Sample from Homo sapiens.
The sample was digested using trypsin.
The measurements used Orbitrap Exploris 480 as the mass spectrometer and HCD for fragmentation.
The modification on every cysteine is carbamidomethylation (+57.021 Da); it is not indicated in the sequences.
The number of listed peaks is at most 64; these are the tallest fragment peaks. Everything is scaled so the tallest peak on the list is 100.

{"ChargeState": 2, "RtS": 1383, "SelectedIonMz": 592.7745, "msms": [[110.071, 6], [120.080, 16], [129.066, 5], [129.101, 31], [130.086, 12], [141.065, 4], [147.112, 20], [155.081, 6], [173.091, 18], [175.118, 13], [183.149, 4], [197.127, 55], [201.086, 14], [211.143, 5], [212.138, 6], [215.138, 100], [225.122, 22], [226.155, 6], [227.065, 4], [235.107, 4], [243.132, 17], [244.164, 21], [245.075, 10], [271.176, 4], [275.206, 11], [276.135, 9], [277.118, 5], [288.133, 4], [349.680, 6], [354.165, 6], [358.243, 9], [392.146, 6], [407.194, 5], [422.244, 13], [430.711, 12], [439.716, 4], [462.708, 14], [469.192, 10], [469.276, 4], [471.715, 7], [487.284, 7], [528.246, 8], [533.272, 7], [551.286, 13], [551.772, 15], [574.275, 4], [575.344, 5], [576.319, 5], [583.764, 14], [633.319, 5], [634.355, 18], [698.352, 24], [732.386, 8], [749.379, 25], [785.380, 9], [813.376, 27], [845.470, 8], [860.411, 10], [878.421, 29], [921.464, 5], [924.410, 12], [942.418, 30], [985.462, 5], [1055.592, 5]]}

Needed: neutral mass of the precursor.
A neutral mass of 1183.534 Da follows from (m/z − 1.00728) × 2.

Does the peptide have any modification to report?
Affirmative: oxidation on M7.

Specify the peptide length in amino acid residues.
Residue count: 9.

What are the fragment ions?
147.11: y1 +K
275.21: y2 +K
422.24: y3 +M[+15.9949]
551.29: y4 +E
698.35: y5 +F
349.68: y5²⁺
813.38: y6 +D
407.19: y6²⁺
942.42: y7 +E
471.72: y7²⁺
243.13: b2 +EL
129.10: y1-H2O
130.09: y1-NH3
358.24: y3-CH4SO
487.28: y4-CH4SO
533.27: y4-H2O
634.36: y5-CH4SO
749.38: y6-CH4SO
878.42: y7-CH4SO
924.41: y7-H2O
439.72: y7-CH4SO²⁺
462.71: y7-H2O²⁺
225.12: b2-H2O
354.17: b3-H2O
469.19: b4-H2O
215.14: a2
583.76: parent-H2O²⁺
227.07: internal-ED-H2O
245.08: internal-ED
276.14: internal-M[+15.9949]K
277.12: internal-FE
392.15: internal-EDF
120.08: F immonium

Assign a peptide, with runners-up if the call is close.
#1 ELEDFEM[+15.9949]KK [0.99]

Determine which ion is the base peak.
m/z 215.138 corresponds to a2, i.e. the first 2 residues (EL), charge 1+, minus CO.